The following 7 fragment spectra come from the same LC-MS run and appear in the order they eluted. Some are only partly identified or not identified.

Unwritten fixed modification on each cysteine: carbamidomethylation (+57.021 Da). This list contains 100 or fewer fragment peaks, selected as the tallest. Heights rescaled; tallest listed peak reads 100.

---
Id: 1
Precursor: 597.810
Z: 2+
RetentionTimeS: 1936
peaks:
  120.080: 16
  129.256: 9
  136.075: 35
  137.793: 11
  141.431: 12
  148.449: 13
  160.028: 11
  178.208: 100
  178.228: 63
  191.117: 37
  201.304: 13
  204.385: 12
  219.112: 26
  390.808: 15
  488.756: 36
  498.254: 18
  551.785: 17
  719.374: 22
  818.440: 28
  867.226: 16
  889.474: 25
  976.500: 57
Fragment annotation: imm(F) 120.080, a2 191.117, b2 219.112, y9^2 488.756, y7 818.440, y8 889.474, y9 976.500
Candidates:
* FASAAKEGATK(+114.04) 0.60
* FASAAK(+114.04)EGATK 0.30
The fragments leave the site open.
Species: Homo sapiens

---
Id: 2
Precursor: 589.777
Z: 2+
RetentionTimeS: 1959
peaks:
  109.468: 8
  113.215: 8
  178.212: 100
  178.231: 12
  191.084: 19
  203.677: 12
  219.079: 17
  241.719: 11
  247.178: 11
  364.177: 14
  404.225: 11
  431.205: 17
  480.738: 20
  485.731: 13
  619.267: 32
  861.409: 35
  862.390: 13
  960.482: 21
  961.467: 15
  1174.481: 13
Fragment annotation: a2 191.084, b2 219.079, y6^2 431.205, y7^2 480.738, y5 619.267, y6 861.409
Candidates:
* SMVK(+114.04)EDEAR 0.90
Intensity explained: 35%; Cleavages seen: 3 of 8; Species: Homo sapiens

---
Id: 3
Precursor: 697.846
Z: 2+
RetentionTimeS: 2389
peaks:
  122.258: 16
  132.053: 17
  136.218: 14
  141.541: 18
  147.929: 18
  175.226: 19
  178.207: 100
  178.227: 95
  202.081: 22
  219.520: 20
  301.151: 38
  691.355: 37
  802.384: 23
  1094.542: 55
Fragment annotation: b2 202.081, b3 301.151, y5 691.355, y6-NH3 802.384, y8 1094.542
Candidates:
* NSVFQQGMK(+114.04)NK 0.80
* NSVFQQGMKNK(+114.04) 0.10
The fragments leave the site open.

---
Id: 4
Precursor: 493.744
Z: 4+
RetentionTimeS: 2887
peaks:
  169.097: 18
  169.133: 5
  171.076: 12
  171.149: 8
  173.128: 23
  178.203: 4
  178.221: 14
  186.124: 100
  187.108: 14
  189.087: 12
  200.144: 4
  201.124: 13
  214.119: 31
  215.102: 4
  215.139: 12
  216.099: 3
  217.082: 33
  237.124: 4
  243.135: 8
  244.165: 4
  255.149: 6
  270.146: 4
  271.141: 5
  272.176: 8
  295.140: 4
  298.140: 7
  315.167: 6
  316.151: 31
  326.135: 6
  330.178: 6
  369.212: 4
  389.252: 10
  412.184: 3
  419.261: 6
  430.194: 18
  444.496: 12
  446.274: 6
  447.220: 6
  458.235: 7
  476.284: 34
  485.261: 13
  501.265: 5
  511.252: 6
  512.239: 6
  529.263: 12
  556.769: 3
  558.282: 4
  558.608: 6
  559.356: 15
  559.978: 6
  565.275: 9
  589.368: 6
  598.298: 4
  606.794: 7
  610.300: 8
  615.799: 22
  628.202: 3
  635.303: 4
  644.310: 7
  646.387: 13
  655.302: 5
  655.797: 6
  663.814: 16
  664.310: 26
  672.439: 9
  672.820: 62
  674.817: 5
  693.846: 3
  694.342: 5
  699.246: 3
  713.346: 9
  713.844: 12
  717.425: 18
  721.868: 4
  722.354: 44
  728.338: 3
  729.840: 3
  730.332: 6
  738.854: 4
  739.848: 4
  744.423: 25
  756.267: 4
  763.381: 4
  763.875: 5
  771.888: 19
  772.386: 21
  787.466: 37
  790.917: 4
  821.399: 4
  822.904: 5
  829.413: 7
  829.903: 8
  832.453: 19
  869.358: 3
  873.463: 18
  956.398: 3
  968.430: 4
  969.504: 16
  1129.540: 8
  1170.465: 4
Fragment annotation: VT-CO internal 173.128, a2 186.124, DV-CO internal 187.108, TD-CO internal 189.087, VT internal 201.124, b2 214.119, DV internal 215.102, NT internal 216.099, TD internal 217.082, b3-NH3 298.140, b3 315.167, VTD internal 316.151, SK(+114.04) internal 330.178, y2 389.252, b4-H2O 412.184, b4 430.194, y3 476.284, y8^2 485.261, a5 501.265, b5-H2O 511.252, b5-NH3 512.239, b5 529.263, y9^2 565.275, y4 589.368, y10-H2O^2 606.794, y10^2 615.799, y5 646.387, y11-H2O^2 663.814, y11-NH3^2 664.310, y11^2 672.820, y12-H2O^2 713.346, y12-NH3^2 713.844, y6 717.425, y12^2 722.354, y13-NH3^2 763.381, y13^2 771.888, y13^2 isotope 772.386, y7 832.453, y8 969.504, y9 1129.540
Candidates:
* NVTDVVNTCHDAGISK(+114.04)K 0.98
Intensity explained: 63%; Cleavages seen: 14 of 16; Species: Homo sapiens

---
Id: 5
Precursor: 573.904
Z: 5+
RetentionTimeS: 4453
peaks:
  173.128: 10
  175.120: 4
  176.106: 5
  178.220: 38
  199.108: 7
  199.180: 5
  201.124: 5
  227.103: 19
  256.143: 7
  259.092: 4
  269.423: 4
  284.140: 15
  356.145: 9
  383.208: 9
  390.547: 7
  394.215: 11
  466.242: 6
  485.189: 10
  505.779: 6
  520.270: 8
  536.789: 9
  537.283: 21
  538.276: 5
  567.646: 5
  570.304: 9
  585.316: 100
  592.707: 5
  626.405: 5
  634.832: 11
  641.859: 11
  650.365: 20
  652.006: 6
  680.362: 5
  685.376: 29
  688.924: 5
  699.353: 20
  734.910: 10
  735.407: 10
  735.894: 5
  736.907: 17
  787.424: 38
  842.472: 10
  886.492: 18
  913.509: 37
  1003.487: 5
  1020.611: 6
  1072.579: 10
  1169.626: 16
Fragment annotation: SL-CO internal 173.128, y1 175.120, PE-CO internal 199.108, SL internal 201.124, PE internal 227.103, PW-CO internal 256.143, EE internal 259.092, PW internal 284.140, PEE internal 356.145, PWV internal 383.208, y9^3 390.547, y6^2 394.215, y3 466.242, PEEE internal 485.189, PWVH internal 520.270, y8^2 536.789, y4 537.283, b10^2 570.304, y9^2 585.316, b5 626.405, b11^2 634.832, y10^2 641.859, y5 650.365, y11^2 685.376, b12^2 699.353, y12^2 734.910, y12^2 isotope 735.407, y6 787.424, b7 842.472, y7 886.492, b8 913.509, y8 1072.579, y9 1169.626
Candidates:
* K(+114.04)LKAASEAPEEEVSLPWVHLAYQR 0.55
* KLK(+114.04)AASEAPEEEVSLPWVHLAYQR 0.45
The fragments leave the site open.
Species: Homo sapiens

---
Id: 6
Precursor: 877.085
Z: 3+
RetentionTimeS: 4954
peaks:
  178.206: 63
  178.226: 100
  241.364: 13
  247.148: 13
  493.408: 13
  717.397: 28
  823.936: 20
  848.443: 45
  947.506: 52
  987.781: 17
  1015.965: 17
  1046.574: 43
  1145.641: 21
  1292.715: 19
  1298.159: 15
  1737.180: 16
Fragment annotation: y5 717.397, y13^2 823.936, y6 848.443, y7 947.506, y8 1046.574, y9 1145.641, y10 1292.715
Candidates:
* SEYSNLCEPEQFVVVMSNVK(+114.04)R 0.90
Intensity explained: 46%; Cleavages seen: 7 of 20; Species: Homo sapiens

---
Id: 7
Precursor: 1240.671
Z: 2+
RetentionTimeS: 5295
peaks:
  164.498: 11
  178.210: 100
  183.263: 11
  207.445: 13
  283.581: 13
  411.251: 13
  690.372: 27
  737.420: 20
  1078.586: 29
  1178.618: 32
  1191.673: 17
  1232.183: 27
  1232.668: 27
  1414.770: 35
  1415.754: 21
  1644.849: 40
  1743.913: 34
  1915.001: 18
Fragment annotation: y4 690.372, b7 737.420, y8 1178.618, y10 1414.770, y12 1644.849, y13 1743.913
Candidates:
* VPELQGLVTEHVFLLDK(+114.04)CLR 0.90
Intensity explained: 39%; Cleavages seen: 5 of 19; Species: Homo sapiens

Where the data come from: Organism of origin: Homo sapiens. Sample conditions: strain: HEK293T; material: cells; genotype: mysterin RZ finger mutant (H4509A) overexpression; extract: K-ε-GG ubiquitin remnant peptide enrichment. For digestion, trypsin was used. MS2 spectra: HCD, acquired on Orbitrap Fusion Lumos.